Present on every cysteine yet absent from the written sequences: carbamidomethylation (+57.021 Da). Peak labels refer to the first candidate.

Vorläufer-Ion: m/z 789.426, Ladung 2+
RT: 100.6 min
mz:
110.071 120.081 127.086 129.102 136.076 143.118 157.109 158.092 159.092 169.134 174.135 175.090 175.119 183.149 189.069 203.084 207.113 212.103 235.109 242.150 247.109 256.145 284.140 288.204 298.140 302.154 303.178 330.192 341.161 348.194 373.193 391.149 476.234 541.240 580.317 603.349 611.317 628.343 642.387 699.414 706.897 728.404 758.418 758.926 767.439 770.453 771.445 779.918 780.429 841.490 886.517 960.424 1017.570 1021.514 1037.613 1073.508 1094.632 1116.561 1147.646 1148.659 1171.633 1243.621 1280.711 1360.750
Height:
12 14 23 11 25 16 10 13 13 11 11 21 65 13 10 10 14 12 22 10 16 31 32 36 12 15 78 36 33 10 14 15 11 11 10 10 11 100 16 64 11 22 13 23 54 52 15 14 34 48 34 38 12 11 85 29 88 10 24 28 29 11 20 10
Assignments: 157.11 y1-H2O; 158.09 y1-NH3; 159.09 imm(W); 175.12 y1; 242.15 internal-VAA; 298.14 b3; 341.16 internal-PWG; 541.24 b5; 699.41 y7; 770.45 y8; 841.49 y9; 1037.61 y11; 1094.63 y12; 1280.71 y13
Candidate: (ac)-SAPWGPVAAGPSALVR (99%)
Mods: acetylation on the N-terminus; Calculated monoisotopic mass: 1576.8362 Da; Matched intensity: 32%; Bonds covered: 7 of 15; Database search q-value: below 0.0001; From protein: Probable chromosome partitioning protein ParA (parA, Q1LVD4); Observed mass: 1576.837 Da; Residues the ladder does not order: S1-P3, P6-V7, G10-V15
Probably co-isolated: AMMGILGCDPLDQR (2+, m/z 788.87): 203.08 b2; 303.18 y2; 391.15 b4; 628.34 y5; 960.42 y8; 1073.51 y9

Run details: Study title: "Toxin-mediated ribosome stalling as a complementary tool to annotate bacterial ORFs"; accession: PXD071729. Source species: Mycobacterium tuberculosis H37Rv. Proteolytic enzyme: trypsin. Instrument used: Orbitrap Eclipse.